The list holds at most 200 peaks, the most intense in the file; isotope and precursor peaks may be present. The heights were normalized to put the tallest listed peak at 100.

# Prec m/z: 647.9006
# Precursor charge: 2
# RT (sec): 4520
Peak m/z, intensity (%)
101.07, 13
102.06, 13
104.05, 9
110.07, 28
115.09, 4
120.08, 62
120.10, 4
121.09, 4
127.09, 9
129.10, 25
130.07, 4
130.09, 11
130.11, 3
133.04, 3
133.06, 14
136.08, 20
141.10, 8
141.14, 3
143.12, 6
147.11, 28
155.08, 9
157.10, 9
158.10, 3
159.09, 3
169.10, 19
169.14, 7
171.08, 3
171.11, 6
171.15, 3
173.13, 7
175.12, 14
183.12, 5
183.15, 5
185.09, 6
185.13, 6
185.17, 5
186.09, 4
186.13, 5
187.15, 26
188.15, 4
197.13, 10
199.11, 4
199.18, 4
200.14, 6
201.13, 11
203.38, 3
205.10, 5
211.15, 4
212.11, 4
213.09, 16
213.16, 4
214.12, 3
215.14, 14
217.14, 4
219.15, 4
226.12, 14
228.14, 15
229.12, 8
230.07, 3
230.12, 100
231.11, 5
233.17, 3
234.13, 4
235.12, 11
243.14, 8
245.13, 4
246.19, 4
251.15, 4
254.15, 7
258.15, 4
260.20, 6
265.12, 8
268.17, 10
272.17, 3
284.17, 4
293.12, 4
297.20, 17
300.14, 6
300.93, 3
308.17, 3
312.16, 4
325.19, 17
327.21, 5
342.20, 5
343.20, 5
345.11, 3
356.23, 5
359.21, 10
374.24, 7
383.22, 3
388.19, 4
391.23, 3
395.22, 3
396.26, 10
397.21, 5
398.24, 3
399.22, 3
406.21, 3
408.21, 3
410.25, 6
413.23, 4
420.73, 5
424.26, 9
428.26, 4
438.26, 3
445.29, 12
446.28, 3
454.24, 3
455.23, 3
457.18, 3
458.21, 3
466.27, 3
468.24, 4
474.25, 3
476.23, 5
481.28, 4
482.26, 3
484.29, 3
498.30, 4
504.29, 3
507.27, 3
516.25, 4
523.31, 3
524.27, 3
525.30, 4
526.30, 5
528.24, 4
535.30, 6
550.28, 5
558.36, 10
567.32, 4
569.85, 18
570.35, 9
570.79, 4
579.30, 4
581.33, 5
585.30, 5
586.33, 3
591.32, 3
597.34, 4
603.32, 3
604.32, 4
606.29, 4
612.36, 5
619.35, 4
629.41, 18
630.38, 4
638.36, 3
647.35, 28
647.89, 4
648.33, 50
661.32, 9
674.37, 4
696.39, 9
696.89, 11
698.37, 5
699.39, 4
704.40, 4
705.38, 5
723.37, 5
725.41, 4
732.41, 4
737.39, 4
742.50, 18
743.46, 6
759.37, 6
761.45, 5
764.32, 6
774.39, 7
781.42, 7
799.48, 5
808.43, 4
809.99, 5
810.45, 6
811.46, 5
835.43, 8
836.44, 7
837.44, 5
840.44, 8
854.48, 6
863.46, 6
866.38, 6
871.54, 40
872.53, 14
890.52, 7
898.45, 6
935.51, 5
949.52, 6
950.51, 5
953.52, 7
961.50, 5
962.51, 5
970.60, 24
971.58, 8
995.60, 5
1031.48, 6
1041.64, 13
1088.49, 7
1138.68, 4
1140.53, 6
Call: VGPAVELALAQVK
Reliability: 99%
Modified residues: none
Chemical formula: C59H103N15O17
Monoisotopic mass: 1293.7656 Da
Matched intensity: 21%
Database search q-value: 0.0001
Protein match: Atrial natriuretic peptide receptor 1 (NPR1, P16066)
Measured neutral mass: 1293.787 Da
Order not shown by the fragments: V1-G2, E6-L7, A8-A10
Ions assigned:
| m/z | ion |
|---|---|
| 871.54 | y8 |
| 147.11 | y1 |
| 129.10 | a2 |
| 970.60 | y9 |
| 629.41 | y6 |
| 569.85 | y11^2 |
| 297.20 | a4 |
| 325.19 | b4 |
| 226.12 | int. GPA |
| 101.07 | immonium Q |
| 1041.64 | y10 |
| 102.06 | immonium E |
| 130.09 | y1-NH3 |
| 268.17 | int. PAV |
| 396.26 | a5 |
| 570.35 | y11^2 13C |
| 424.26 | b5 |
| 157.10 | b2 |
| 254.15 | b3 |
| 374.24 | y3 |
| 397.21 | int. PAVE |
| 356.23 | y3-H2O |
| 246.19 | y2 |
| 428.26 | y4-NH3 |
| 130.11 | a2 13C |

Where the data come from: Sample source (organism): Homo sapiens. Enzyme used for proteolysis: trypsin. Fragmentation was carried out by HCD, with Q Exactive as the instrument.